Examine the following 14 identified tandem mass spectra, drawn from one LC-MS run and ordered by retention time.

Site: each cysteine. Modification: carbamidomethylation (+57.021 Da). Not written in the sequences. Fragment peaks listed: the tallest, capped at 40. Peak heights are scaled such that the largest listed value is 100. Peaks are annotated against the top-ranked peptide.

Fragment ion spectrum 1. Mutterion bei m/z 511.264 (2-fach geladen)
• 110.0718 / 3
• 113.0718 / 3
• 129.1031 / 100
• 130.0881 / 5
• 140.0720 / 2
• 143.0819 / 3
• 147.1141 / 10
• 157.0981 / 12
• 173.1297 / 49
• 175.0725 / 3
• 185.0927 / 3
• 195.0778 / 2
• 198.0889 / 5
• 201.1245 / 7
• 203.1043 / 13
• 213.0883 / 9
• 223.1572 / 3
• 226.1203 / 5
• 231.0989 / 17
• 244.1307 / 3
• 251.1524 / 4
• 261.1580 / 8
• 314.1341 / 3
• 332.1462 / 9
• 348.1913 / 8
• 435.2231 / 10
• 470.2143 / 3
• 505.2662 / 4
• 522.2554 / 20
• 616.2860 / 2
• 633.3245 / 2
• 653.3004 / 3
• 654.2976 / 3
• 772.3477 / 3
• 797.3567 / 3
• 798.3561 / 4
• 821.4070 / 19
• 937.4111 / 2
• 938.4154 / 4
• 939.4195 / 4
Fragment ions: 129.1031 is y1-H2O, 130.0881 is y1-NH3, 147.1141 is y1, 173.1297 is a2, 201.1245 is b2, 244.1307 is y4-H2O++, 505.2662 is y4, 633.3245 is y5, 821.4070 is y7
Interpretation: SISTQEQTK - secure, 99%
Matched intensity: 53% | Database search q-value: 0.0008 | Source protein: Uncharacterized protein (A0A8R2GDA7) | Organism: Bombyx mori | Precursor neutral mass: 1020.513 Da | Order taken from the database: S1-I2, S3-T4, E6-T8

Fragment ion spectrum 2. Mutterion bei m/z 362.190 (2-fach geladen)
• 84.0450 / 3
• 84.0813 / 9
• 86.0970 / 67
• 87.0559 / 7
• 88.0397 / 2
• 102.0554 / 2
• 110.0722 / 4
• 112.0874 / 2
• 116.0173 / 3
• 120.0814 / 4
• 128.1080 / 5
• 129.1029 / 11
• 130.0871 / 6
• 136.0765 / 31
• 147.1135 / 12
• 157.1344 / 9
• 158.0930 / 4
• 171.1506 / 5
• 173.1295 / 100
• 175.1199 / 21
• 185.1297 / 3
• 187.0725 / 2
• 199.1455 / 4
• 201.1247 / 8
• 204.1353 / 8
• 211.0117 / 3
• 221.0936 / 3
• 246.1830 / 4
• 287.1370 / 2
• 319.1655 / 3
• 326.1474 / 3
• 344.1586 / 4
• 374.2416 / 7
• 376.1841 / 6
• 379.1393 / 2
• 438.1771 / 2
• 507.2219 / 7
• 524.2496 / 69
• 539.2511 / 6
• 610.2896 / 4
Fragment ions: 84.0813 is immonium K-NH3, 86.0970 is immonium L/I, 88.0397 is immonium D, 129.1029 is y1-H2O, 130.0871 is y1-NH3, 136.0765 is immonium Y, 147.1135 is y1, 157.1344 is a2, 185.1297 is b2, 204.1353 is y2, 319.1655 is y3, 376.1841 is y4, 539.2511 is y5, 610.2896 is y6
Interpretation: LAYGDGK - probable, 90% / IAYGDGK - outside chance, 5%
Mass alone cannot separate the I and L versions.
Matched intensity: 39% | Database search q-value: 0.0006 | Precursor neutral mass: 722.365 Da | Order taken from the database: none

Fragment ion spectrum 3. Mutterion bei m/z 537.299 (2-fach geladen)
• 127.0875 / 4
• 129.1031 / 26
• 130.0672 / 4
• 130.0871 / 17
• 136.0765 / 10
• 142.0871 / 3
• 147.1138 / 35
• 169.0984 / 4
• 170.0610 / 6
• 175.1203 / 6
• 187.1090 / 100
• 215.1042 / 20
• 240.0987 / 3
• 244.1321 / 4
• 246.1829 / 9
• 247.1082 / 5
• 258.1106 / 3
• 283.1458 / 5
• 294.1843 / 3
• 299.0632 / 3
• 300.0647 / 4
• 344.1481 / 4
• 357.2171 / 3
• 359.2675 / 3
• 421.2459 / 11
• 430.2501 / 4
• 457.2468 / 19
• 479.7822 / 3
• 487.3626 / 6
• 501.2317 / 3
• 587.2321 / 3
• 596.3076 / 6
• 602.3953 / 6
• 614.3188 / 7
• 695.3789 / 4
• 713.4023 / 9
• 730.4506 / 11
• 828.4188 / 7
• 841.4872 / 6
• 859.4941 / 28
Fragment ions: 129.1031 is y1-H2O, 130.0871 is y1-NH3, 147.1138 is y1, 187.1090 is a2, 215.1042 is b2, 240.0987 is EQ-H2O internal, 244.1321 is DK internal, 246.1829 is y2, 258.1106 is EQ internal, 344.1481 is b3, 357.2171 is y6-NH3++, 359.2675 is y3, 421.2459 is y7-H2O++, 430.2501 is y7++, 479.7822 is y8++, 487.3626 is y4, 501.2317 is EQDK internal, 587.2321 is b5, 602.3953 is y5, 730.4506 is y6, 828.4188 is b7, 841.4872 is y7-H2O, 859.4941 is y7
Interpretation: DVEQDKIVK - secure, 99%
Matched intensity: 76% | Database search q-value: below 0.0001 | Source protein: Ribosomal protein S19 (RpS19, Q5UAM3) | Organism: Bombyx mori | Precursor neutral mass: 1072.583 Da | Order taken from the database: none

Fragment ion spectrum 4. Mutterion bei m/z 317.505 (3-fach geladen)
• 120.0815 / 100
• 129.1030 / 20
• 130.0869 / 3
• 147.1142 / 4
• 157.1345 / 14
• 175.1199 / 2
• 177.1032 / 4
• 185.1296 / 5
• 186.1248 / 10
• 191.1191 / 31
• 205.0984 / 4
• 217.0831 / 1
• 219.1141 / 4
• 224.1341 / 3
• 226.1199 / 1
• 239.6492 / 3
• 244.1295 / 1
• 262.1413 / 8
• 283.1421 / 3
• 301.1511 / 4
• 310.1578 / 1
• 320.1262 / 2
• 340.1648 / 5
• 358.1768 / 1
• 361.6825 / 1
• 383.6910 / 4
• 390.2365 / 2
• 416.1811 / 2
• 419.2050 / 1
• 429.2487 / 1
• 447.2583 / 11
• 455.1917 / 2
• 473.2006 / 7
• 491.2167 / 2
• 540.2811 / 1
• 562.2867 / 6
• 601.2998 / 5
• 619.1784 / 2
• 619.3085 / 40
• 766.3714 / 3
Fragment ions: 120.0815 is immonium F, 129.1030 is y1-H2O, 130.0869 is y1-NH3, 147.1142 is y1, 157.1345 is a2, 177.1032 is FG-CO internal, 185.1296 is b2, 186.1248 is GK internal, 191.1191 is AF-CO internal, 205.0984 is FG internal, 219.1141 is AF internal, 224.1341 is y4++, 244.1295 is y2-H2O, 262.1413 is y2, 301.1511 is y6-H2O++, 310.1578 is y6++, 320.1262 is FGD internal, 358.1768 is GDGK internal, 383.6910 is y7++, 390.2365 is y3, 416.1811 is DGKD internal, 429.2487 is y4-H2O, 447.2583 is y4, 562.2867 is y5, 601.2998 is y6-H2O, 619.3085 is y6, 766.3714 is y7
Interpretation: LAFGDGKDK - secure, 99%
Matched intensity: 90% | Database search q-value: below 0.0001 | Precursor neutral mass: 949.493 Da | Order taken from the database: L1-A2

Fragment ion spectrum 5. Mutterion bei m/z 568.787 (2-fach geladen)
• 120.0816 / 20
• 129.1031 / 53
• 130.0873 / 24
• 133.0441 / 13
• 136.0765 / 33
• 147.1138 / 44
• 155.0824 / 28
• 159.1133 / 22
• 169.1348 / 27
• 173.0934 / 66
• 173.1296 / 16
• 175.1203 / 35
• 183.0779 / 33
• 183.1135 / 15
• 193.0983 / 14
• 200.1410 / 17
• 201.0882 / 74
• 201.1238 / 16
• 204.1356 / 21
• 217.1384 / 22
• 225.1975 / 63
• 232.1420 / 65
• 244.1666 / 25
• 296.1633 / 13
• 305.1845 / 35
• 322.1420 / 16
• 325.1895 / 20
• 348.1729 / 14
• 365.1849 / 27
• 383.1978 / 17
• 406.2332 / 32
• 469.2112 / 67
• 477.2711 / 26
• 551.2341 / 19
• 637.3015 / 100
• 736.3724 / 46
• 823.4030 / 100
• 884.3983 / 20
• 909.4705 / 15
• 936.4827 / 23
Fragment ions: 129.1031 is y1-H2O, 130.0873 is y1-NH3, 133.0441 is immonium C(cam), 147.1138 is y1, 173.0934 is a2, 173.1296 is LS-CO internal, 183.0779 is b2-H2O, 183.1135 is LS-H2O internal, 201.0882 is b2, 201.1238 is LS internal, 204.1356 is y2, 296.1633 is b3-H2O, 305.1845 is y3, 383.1978 is b4-H2O, 406.2332 is y4, 477.2711 is y5, 637.3015 is y6, 736.3724 is y7, 823.4030 is y8, 936.4827 is y9
Interpretation: EALSVCATTGK - secure, 99%
Matched intensity: 57% | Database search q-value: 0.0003 | Source protein: Anamorsin homolog (101735486, A0A8R1WNG9) | Organism: Bombyx mori | Precursor neutral mass: 1135.559 Da | Order taken from the database: E1-A2

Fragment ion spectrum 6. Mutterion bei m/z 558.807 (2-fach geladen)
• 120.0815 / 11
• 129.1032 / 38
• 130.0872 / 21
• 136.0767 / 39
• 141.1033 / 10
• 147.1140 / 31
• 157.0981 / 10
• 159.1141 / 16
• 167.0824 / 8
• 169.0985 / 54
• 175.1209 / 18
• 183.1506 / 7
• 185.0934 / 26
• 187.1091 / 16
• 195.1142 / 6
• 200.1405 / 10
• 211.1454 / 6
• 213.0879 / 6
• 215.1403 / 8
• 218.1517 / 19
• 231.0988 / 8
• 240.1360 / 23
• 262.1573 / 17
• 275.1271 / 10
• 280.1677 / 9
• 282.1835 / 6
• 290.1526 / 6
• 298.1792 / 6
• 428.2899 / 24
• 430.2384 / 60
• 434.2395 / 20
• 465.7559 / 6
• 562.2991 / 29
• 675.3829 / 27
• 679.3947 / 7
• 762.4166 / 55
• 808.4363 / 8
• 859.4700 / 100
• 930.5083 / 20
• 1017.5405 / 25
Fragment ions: 157.0981 is PS-CO internal, 159.1141 is a2, 167.0824 is PS-H2O internal, 169.0985 is b2-H2O, 175.1209 is y1, 185.0934 is PS internal, 187.1091 is b2, 240.1360 is b3-H2O, 280.1677 is PSL-H2O internal, 298.1792 is PSL internal, 430.2384 is y8++, 434.2395 is y4, 465.7559 is y9++, 562.2991 is y5, 675.3829 is y6, 762.4166 is y7, 859.4700 is y8, 930.5083 is y9, 1017.5405 is y10
Interpretation: VSAPSLQTSAR - secure, 99%
Matched intensity: 64% | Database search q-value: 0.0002 | Precursor neutral mass: 1115.599 Da | Order taken from the database: T8-A10

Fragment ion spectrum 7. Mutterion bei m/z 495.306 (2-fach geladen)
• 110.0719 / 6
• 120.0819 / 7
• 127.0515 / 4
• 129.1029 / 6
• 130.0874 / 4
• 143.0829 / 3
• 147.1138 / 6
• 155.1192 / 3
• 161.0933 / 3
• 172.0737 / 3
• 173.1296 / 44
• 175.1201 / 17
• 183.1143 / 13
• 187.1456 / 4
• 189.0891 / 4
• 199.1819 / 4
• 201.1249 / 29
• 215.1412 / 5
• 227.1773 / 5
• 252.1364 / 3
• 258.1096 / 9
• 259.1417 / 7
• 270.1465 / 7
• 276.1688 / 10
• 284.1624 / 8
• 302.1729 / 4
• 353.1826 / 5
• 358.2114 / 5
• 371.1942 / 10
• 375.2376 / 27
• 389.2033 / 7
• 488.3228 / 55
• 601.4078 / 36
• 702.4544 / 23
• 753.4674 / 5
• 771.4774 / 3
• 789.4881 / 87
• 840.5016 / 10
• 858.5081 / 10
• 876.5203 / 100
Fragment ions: 161.0933 is ST-CO internal, 173.1296 is a2, 175.1201 is y1, 183.1143 is b2-H2O, 187.1456 is TL-CO internal, 189.0891 is ST internal, 199.1819 is LI-CO internal, 201.1249 is b2, 215.1412 is TL internal, 227.1773 is LI internal, 259.1417 is y2-NH3, 270.1465 is b3-H2O, 276.1688 is y2, 284.1624 is STL-H2O internal, 302.1729 is STL internal, 358.2114 is y3-NH3, 371.1942 is b4-H2O, 375.2376 is y3, 389.2033 is b4, 488.3228 is y4, 601.4078 is y5, 702.4544 is y6, 771.4774 is y7-H2O, 789.4881 is y7, 858.5081 is y8-H2O, 876.5203 is y8
Interpretation: ISSTLIVTR - secure, 99%
Matched intensity: 88% | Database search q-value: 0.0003 | Source protein: Insulin-related peptide binding protein (733013, Q1HPN0) | Organism: Bombyx mori | Precursor neutral mass: 988.597 Da | Order taken from the database: none

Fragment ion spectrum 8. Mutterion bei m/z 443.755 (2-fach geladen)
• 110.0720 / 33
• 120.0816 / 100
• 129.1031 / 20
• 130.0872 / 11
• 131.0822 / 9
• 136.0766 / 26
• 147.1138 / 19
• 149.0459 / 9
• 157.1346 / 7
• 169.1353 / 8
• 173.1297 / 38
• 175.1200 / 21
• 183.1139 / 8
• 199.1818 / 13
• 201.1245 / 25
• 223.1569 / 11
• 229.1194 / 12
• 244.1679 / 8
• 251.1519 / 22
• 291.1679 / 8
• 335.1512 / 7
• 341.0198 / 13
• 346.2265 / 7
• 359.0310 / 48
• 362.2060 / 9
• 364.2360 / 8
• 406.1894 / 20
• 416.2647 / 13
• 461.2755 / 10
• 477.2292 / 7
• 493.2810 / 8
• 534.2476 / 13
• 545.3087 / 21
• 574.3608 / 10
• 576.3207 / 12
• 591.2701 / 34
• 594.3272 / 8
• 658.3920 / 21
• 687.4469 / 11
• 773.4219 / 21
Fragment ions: 175.1200 is y1, 201.1245 is a2, 229.1194 is b2, 416.2647 is y3, 545.3087 is y4, 658.3920 is y5, 773.4219 is y6
Interpretation: LDIEIQR - secure, 99%
Matched intensity: 19% | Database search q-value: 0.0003 | Source protein: RNA helicase (101746250, A0A8R2AN10) | Organism: Bombyx mori | Precursor neutral mass: 885.495 Da | Order taken from the database: I5-Q6
Another precursor seems to contribute: HLIETFGGAACR, 3+, precursor 444.56. Ions: 251.1519 is b2, 335.1512 is y2, 364.2360 is b3, 406.1894 is y3, 477.2292 is y4, 493.2810 is b4, 534.2476 is y5, 591.2701 is y6, 594.3272 is b5

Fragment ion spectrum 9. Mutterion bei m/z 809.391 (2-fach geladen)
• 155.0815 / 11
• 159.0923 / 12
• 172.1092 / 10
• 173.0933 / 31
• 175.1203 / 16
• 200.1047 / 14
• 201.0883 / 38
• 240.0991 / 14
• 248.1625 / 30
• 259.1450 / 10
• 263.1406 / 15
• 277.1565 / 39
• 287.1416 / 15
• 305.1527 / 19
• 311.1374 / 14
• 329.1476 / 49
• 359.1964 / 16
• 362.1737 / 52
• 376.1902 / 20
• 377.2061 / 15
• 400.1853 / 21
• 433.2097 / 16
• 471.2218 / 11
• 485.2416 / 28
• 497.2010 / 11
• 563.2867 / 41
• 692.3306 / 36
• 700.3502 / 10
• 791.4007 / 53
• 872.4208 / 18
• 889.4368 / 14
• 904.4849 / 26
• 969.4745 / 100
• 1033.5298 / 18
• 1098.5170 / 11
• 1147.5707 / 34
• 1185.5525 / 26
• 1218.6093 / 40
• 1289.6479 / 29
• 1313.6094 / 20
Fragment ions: 159.0923 is immonium W, 172.1092 is QA-CO internal, 173.0933 is a2, 200.1047 is QA internal, 201.0883 is b2, 248.1625 is y2, 311.1374 is b3-H2O, 329.1476 is b3, 359.1964 is y3-H2O, 377.2061 is y3, 400.1853 is b4, 471.2218 is b5, 563.2867 is y4, 692.3306 is y5, 700.3502 is y12-H2O++, 791.4007 is y6, 904.4849 is y7, 1033.5298 is y8, 1147.5707 is y9, 1218.6093 is y10, 1289.6479 is y11
Interpretation: AEQAANEIVEWETK - probable, 90%
Matched intensity: 55% | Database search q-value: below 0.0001 | Source protein: PX domain-containing protein (A0A8R2C8T5) | Organism: Bombyx mori | Precursor neutral mass: 1616.767 Da | Order taken from the database: A1-E2, T13-K14

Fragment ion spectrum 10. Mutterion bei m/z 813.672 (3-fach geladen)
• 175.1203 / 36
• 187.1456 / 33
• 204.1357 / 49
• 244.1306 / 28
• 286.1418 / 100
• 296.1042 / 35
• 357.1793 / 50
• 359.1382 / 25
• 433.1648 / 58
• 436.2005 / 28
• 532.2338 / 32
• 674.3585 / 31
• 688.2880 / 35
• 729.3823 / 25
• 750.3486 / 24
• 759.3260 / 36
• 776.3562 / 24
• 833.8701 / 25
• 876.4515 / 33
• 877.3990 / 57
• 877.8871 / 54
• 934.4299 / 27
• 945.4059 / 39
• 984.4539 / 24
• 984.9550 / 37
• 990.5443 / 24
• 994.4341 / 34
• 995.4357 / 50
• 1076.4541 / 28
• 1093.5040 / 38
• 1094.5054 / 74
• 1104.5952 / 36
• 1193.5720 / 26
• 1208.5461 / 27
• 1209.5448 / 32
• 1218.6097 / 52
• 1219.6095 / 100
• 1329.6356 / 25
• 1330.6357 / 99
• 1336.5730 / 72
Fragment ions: 175.1203 is y1, 359.1382 is b3, 436.2005 is y3, 688.2880 is y5, 759.3260 is y6, 945.4059 is y7, 1076.4541 is y8, 1336.5730 is y10
Interpretation: GDWYAVCHNPYMWAHDTCR - probable, 90%
Matched intensity: 18% | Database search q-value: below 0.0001 | Precursor neutral mass: 2437.994 Da | Order taken from the database: G1-W3, Y4-N9, P10-Y11, H15-D16, T17-C18

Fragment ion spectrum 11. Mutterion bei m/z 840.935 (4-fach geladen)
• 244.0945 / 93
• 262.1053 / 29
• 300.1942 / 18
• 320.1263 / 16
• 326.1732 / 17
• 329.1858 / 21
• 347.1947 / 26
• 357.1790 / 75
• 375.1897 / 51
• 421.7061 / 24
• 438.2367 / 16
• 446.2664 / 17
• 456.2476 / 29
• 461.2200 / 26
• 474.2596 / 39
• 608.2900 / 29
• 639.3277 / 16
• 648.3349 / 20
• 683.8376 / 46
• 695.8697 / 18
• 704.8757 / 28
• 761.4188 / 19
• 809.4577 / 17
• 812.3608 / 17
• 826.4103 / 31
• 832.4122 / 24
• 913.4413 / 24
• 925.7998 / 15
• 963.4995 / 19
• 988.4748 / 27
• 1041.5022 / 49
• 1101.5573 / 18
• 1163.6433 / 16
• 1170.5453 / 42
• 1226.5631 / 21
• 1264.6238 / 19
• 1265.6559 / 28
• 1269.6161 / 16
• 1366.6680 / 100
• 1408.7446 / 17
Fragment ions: 244.0945 is b3-H2O, 262.1053 is b3, 300.1942 is SIV internal, 326.1732 is PVE internal, 347.1947 is a4, 357.1790 is b4-H2O, 375.1897 is b4, 421.7061 is y7++, 446.2664 is a5, 456.2476 is b5-H2O, 461.2200 is y4, 474.2596 is b5, 608.2900 is y5, 683.8376 is y13++, 913.4413 is y8, 1041.5022 is y10, 1170.5453 is y11, 1269.6161 is y12, 1366.6680 is y13
Interpretation: SSSIVISGTPIHRPYGQTLPVEGAAPHFGPCK - probable, 90%
Matched intensity: 64% | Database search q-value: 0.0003 | Source protein: Fumarylacetoacetase (693082, Q2F699) | Organism: Bombyx mori | Precursor neutral mass: 3359.711 Da | Order taken from the database: I6-L19, G23-A24, P26-H27, G29-K32

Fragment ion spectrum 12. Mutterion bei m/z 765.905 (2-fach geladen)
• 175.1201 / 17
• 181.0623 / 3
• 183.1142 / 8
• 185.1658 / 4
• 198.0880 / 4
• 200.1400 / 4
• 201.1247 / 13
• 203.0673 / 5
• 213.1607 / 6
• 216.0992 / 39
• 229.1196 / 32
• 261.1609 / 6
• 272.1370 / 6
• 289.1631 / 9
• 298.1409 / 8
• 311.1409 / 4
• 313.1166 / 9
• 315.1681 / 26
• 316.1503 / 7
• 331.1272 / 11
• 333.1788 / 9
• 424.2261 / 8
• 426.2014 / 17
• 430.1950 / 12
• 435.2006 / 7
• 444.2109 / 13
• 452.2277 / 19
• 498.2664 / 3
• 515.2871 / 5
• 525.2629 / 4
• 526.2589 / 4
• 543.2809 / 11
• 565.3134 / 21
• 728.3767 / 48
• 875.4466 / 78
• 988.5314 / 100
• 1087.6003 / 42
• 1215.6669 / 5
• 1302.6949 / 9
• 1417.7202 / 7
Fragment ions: 175.1201 is y1, 185.1658 is VL-CO internal, 198.0880 is SQ-H2O internal, 201.1247 is a2, 203.0673 is DS internal, 213.1607 is VL internal, 216.0992 is SQ internal, 229.1196 is b2, 261.1609 is LF internal, 272.1370 is y2-NH3, 289.1631 is y2, 298.1409 is b3-H2O, 311.1409 is FY internal, 313.1166 is DSQ-H2O internal, 315.1681 is SQV internal, 316.1503 is b3, 331.1272 is DSQ internal, 424.2261 is LFY internal, 426.2014 is b4-H2O, 430.1950 is DSQV internal, 435.2006 is y3-NH3, 444.2109 is b4, 452.2277 is y3, 515.2871 is a5, 526.2589 is b5-NH3, 543.2809 is b5, 565.3134 is y4, 728.3767 is y5, 875.4466 is y6, 988.5314 is y7, 1087.6003 is y8, 1215.6669 is y9, 1302.6949 is y10, 1417.7202 is y11
Interpretation: LDSQVLFYIYNR - secure, 99%
Matched intensity: 95% | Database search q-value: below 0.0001 | Source protein: 30K protein 8 (100146102, H9J4M4) | Organism: Bombyx mori | Precursor neutral mass: 1529.795 Da | Order taken from the database: none

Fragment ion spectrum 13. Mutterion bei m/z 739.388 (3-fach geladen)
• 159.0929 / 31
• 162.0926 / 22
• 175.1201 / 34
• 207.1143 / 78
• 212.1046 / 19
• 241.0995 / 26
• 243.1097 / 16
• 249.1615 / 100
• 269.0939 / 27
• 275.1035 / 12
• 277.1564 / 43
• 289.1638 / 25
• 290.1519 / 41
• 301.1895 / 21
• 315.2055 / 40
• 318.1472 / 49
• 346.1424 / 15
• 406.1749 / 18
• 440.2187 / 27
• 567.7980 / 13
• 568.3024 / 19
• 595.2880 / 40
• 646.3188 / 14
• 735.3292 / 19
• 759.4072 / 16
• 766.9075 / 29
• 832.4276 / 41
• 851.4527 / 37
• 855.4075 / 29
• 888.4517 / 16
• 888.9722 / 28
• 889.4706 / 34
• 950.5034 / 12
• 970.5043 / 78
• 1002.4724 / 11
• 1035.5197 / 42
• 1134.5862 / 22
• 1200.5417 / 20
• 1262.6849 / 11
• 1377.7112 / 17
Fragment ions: 175.1201 is y1, 249.1615 is a2, 277.1564 is b2, 440.2187 is b3, 567.7980 is y8++, 766.9075 is y12++, 832.4276 is y13++, 888.9722 is y14++, 889.4706 is y14++ M+1, 970.5043 is y15++, 1134.5862 is y8
Interpretation: YIYLMGLLDRNEHLFYR - probable, 90%
Matched intensity: 38% | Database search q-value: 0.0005 | Source protein: Malic enzyme (100101182, A0A8R2GBT1) | Organism: Bombyx mori | Precursor neutral mass: 2215.142 Da | Order taken from the database: Y1-I2, G6-D9, R10-Y16

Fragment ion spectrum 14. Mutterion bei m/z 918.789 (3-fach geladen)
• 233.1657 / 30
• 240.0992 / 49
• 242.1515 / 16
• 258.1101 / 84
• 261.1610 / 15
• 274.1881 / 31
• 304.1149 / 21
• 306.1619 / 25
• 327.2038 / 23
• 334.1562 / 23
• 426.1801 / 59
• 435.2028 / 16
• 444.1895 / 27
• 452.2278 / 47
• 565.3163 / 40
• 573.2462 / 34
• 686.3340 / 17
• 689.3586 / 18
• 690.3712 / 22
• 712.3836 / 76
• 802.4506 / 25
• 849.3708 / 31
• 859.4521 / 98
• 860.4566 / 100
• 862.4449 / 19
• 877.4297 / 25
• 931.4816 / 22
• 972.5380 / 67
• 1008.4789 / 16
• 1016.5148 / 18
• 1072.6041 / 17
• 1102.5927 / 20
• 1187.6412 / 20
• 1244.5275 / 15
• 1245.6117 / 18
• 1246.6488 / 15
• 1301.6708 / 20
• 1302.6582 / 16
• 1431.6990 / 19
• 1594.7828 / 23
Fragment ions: 233.1657 is LF-CO internal, 240.0992 is b2-H2O, 258.1101 is b2, 261.1610 is LF internal, 306.1619 is WF-CO internal, 334.1562 is WF internal, 426.1801 is b3-H2O, 435.2028 is y3-NH3, 444.1895 is b3, 452.2278 is y3, 565.3163 is y4, 573.2462 is b4-H2O, 712.3836 is y5, 849.3708 is b6-NH3, 859.4521 is y6, 860.4566 is y6 M+1, 972.5380 is y7
Interpretation: EQWFFQPAKYENDVLFFIYNR - probable, 90%
Matched intensity: 64% | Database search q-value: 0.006 | Precursor neutral mass: 2753.345 Da | Order taken from the database: E1-Q2, F4-V14, Y19-R21

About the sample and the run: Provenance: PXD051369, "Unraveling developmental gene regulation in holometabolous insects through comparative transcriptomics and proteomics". Sample source (organism): Bombyx mori. Recorded for this sample: material: whole animal; time: egg, freshly laid (white); stage: egg. Digestion enzyme: trypsin. The measurements used Orbitrap Exploris 480 as the mass spectrometer and HCD for fragmentation.